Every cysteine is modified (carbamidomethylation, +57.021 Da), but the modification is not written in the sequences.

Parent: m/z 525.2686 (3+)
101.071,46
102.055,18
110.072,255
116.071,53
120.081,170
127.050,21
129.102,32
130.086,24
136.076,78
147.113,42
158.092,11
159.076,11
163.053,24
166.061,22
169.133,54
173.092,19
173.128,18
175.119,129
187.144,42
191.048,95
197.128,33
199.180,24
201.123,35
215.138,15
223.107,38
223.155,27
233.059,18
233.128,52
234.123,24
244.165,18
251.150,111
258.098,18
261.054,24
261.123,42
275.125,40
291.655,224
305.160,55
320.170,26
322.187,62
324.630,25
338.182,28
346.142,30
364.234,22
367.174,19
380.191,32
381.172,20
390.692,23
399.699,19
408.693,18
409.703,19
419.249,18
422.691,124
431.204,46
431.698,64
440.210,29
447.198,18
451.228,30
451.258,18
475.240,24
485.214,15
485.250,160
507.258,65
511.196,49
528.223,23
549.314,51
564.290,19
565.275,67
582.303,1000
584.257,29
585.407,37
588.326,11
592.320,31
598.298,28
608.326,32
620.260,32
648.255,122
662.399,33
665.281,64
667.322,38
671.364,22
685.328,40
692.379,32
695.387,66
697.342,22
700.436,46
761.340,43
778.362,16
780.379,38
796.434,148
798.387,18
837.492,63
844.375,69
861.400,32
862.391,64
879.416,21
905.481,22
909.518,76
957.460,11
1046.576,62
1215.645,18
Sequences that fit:
1) (+43.01)-M(+15.99)SLHHLTIPYFR [confident, 99%]
Formula: C72H108N20O18S; Explained intensity: 63%; Taxon: Homo sapiens; Measured neutral mass: 1572.784 Da; Order not fixed by the main ion series: S2-L3
Fragment assignments: 110.072 imm H, 120.081 imm F, 136.076 imm Y, 158.092 y1-NH3, 163.053 a1, 173.128 SL-CO internal, 175.119 y1, 187.144 LT-CO internal, 191.048 b1, 197.128 LT-H2O internal, 201.123 SL internal, 215.138 LT internal, 223.155 LH-CO internal, 233.128 PY-CO internal, 251.150 LH internal, 261.123 PY internal, 275.125 HH internal, 291.655 y4²⁺, 305.160 y2-NH3, 320.170 SLH-H2O internal, 322.187 y2, 338.182 SLH internal, 431.204 b7-H2O²⁺, 440.210 b7²⁺, 475.240 SLHH internal, 485.250 y3, 528.223 b4, 564.290 y4-H2O, 565.275 y4-NH3, 582.303 y4, 592.320 y9²⁺, 665.281 b5, 692.379 y11²⁺, 695.387 y5, 778.362 b6, 796.434 y6, 861.400 b7-H2O, 879.416 b7, 909.518 y7, 1046.576 y8

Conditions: The sample was obtained from Homo sapiens. Note that fragmentation was by HCD.